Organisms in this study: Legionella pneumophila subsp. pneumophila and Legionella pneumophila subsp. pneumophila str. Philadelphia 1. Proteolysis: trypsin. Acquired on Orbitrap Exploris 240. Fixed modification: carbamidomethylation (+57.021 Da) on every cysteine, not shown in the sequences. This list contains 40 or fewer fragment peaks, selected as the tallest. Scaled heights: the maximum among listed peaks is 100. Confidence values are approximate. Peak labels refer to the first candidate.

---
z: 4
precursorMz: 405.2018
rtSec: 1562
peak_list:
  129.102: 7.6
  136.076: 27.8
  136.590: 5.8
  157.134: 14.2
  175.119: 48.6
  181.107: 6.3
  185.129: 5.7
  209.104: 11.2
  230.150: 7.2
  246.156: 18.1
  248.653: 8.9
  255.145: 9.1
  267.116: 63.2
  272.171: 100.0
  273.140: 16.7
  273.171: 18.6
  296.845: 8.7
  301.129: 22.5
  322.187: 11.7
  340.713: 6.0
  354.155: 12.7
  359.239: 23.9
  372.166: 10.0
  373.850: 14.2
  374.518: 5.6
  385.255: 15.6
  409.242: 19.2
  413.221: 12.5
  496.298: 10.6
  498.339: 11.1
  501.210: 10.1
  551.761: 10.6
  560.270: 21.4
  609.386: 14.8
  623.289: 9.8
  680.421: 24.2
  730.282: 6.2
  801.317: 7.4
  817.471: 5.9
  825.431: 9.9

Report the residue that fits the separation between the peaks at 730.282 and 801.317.
Spacing 71.035 -> alanine (A), residue mass 71.037.

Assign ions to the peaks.
175.119 = y(1)+; 246.156 = y(2)+; 359.239 = y(3)+; 496.298 = y(4)+; 248.653 = y(4)++; 609.386 = y(5)+; 680.421 = y(6)+; 340.713 = y(6)++; 817.471 = y(7)+; 409.242 = y(7)++; 296.845 = y(8)+++; 301.129 = b(2)+; 372.166 = b(3)+; 501.210 = b(4)+; 730.282 = b(6)+; 801.317 = b(7)+; 354.155 = b(3)-H2O+; 157.134 = int AL-CO; 181.107 = int AH-CO; 185.129 = int AL; 209.104 = int AH; 322.187 = int HAL; 136.076 = imm(Y)

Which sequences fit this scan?
- HYAENDAHALHLAR: 99%